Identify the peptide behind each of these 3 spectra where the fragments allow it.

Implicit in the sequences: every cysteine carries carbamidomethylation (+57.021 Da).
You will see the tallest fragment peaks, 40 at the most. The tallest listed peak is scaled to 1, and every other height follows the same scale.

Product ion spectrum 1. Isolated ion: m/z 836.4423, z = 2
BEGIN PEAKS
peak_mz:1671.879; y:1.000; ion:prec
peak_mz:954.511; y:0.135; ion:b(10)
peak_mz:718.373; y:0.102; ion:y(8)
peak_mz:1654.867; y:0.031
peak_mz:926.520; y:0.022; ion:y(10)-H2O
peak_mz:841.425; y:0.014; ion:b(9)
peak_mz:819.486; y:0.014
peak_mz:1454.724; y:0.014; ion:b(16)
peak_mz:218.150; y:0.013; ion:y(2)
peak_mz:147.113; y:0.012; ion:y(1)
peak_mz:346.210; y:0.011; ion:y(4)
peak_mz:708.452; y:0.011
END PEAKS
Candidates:
- GGRGASQNIIPSSTGAAK	fairly confident

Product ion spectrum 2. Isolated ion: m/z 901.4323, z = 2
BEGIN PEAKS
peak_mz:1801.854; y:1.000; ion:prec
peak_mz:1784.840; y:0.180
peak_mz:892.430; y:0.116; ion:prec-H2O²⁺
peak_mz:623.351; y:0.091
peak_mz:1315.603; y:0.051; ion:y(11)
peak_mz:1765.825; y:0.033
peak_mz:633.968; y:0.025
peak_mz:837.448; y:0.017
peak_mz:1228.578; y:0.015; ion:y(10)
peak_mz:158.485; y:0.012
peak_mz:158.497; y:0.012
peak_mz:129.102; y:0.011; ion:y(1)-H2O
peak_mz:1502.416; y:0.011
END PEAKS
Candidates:
- ETQKSTCTGVEMFRK	tentative

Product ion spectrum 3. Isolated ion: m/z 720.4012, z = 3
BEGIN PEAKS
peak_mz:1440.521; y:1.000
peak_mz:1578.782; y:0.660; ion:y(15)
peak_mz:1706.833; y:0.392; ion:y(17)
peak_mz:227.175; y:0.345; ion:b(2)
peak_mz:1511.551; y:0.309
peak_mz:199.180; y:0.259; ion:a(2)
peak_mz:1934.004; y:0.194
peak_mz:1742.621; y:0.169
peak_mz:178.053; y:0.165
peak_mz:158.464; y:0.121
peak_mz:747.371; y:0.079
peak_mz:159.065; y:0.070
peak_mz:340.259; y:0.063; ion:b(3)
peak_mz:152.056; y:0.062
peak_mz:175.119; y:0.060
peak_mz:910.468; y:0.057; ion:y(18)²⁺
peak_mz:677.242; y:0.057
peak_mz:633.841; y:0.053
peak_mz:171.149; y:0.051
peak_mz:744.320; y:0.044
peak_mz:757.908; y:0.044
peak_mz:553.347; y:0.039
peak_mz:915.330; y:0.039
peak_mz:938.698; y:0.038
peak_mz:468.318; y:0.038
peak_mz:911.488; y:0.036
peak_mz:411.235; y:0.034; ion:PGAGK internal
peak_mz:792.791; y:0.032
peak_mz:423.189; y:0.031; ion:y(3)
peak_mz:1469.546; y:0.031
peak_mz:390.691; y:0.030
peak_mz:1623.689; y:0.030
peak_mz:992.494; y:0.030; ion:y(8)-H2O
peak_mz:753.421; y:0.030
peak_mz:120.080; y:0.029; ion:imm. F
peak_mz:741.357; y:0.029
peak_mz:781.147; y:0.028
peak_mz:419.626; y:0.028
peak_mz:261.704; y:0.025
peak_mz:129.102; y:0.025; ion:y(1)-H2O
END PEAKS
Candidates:
- IILLGAPGAGKGTQAQFIM[Oxidation]EK	fairly confident

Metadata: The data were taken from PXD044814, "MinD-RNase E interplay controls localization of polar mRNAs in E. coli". Sampled organism(s): Escherichia coli. The peptides result from digestion with trypsin. The instrument used was Q Exactive Plus. Fragment peaks have been charge-reduced to 1+ wherever their charge could be determined.